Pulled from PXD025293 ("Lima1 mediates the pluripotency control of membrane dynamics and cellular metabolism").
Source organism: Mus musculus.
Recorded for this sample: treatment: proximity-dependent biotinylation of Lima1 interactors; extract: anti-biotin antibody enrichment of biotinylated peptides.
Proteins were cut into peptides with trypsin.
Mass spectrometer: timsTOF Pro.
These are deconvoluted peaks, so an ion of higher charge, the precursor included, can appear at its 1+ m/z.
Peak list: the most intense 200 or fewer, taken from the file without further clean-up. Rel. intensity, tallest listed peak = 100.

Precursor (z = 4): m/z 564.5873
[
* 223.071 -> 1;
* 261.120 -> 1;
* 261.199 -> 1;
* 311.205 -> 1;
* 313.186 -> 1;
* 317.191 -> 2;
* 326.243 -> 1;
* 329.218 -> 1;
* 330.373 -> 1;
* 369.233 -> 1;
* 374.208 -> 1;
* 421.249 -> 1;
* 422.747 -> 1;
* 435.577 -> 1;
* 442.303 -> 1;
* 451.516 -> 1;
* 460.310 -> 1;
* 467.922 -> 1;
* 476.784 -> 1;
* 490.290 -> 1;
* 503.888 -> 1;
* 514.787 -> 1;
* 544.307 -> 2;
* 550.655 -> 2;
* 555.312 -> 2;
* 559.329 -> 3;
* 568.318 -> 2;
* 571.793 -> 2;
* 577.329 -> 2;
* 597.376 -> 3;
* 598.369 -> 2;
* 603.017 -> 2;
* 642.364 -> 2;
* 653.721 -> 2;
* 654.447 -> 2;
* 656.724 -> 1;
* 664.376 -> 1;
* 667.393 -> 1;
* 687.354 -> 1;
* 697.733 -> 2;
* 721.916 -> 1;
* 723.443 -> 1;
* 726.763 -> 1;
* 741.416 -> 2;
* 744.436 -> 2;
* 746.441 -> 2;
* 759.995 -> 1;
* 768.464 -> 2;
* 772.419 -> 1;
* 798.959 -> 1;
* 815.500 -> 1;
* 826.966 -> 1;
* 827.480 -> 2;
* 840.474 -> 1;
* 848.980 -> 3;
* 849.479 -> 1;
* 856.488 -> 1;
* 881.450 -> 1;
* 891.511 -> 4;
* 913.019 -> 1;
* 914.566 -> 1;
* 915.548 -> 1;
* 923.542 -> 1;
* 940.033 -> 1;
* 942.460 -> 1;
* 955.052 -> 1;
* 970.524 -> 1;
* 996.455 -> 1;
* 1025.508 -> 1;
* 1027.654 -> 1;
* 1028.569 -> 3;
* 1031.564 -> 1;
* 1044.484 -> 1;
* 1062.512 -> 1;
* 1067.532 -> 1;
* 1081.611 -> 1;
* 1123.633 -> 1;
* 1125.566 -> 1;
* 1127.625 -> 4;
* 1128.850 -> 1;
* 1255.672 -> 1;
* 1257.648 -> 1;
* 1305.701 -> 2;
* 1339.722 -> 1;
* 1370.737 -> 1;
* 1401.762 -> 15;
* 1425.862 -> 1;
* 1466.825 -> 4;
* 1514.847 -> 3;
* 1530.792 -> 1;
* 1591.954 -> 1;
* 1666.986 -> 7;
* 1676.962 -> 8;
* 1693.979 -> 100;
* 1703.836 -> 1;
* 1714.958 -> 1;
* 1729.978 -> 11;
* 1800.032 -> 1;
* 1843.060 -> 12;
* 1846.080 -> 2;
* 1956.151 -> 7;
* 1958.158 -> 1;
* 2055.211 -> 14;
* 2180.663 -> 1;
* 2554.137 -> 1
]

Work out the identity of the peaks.
y4 (460.310); y5 +H (597.376); y6 +F (744.436); y7 +F (891.511); y8 +H (1028.569); y8++ (514.787); y10+++ +YI (435.577); y11 +P (1401.762); y11+++ (467.922); y12 +L (1514.847); y14 +SK (1729.978); y14+++ (577.329); y15 +I (1843.060); y16 +L (1956.151); y17 +V (2055.211); y18+++ +L (723.443); y4-H2O (442.303); y9-H2O (1123.633); y14-H2O++ (856.488); y15-H2O++ (913.019); b16-H2O++ (940.033); int(ISK-H2O) (311.205); int(LVL) (326.243); int(ISK) (329.218); int(LPY) (374.208)

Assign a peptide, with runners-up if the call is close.
* SLVLISKLPYIHFFHTVLK: 0.99

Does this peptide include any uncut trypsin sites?
1, namely after K7.